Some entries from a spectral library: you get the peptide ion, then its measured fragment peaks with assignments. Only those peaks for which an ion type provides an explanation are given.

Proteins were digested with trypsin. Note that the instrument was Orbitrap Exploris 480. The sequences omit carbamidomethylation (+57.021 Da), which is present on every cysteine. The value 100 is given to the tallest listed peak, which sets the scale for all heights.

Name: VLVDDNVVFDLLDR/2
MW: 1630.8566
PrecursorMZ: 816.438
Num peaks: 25
175.119 16 y1
185.165 46 a2
213.160 48 b2
290.146 3 y2
312.228 3 b3
330.129 4 int. VDD
345.104 4 int. DDN
403.230 5 y3
443.213 3 int. LVDD
444.173 12 int. VDDN
516.314 26 y4
631.341 14 y5
639.297 6 b6-NH3
656.325 5 b6
738.368 3 b7-NH3
755.393 4 b7
778.409 52 y6
877.477 99 y7
976.546 25 y8
1090.588 33 y9
1205.616 34 y10
1303.617 7 y11-NH3
1320.642 100 y11
1402.690 5 y12-NH3
1419.711 65 y12
Confidence: firm

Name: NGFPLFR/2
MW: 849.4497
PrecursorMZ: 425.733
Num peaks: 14
120.081 48 imm F
144.076 5 a2
172.072 13 b2
175.119 16 y1
183.149 10 int. PL-CO
211.144 6 int. PL
302.114 4 b3-NH3
319.140 11 b3
322.187 5 y2
435.271 7 y3
515.296 6 y4-NH3
532.324 100 y4
679.393 7 y5
736.411 9 y6
Confidence: firm

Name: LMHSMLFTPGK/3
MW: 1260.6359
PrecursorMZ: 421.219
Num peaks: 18
110.071 15 imm H
120.081 100 imm F
129.102 16 y1-H2O
130.086 11 y1-NH3
147.113 24 y1
204.134 22 y2
301.187 74 y3
382.190 9 b3
402.235 16 y4
451.212 8 b4-H2O
469.222 17 b4
531.292 8 y5-H2O
549.303 9 y5
572.267 14 a5
582.252 17 b5-H2O
600.263 19 b5
685.353 8 a6
713.346 16 b6
Confidence: firm

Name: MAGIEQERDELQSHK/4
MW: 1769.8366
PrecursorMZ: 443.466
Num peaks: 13
110.071 37 imm H
129.102 33 y1-H2O
130.086 14 y1-NH3
147.113 19 y1
175.090 14 a2
284.173 6 y2
371.204 7 y3
635.312 19 y10(2+)
1380.646 41 y11-H2O
1398.659 100 y11
1511.748 13 y12
1551.729 6 y13-NH3
1568.763 33 y13
Confidence: firm

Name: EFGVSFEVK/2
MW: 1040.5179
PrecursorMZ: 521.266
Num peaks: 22
120.081 34 imm F
129.102 38 y1-H2O
130.086 8 y1-NH3
147.113 18 y1
157.097 3 int. GV
207.113 9 int. SF-CO
235.108 13 int. SF
246.182 24 y2
249.124 38 a2
259.108 25 b2-H2O
277.119 9 b2
334.140 3 b3
357.213 10 y3-H2O
364.150 29 int. SFE
375.224 9 y3
463.218 7 int. VSFE
502.229 8 b5-H2O
591.314 5 y5-H2O
609.324 100 y5
708.393 9 y6
765.414 68 y7
912.479 4 y8
Confidence: firm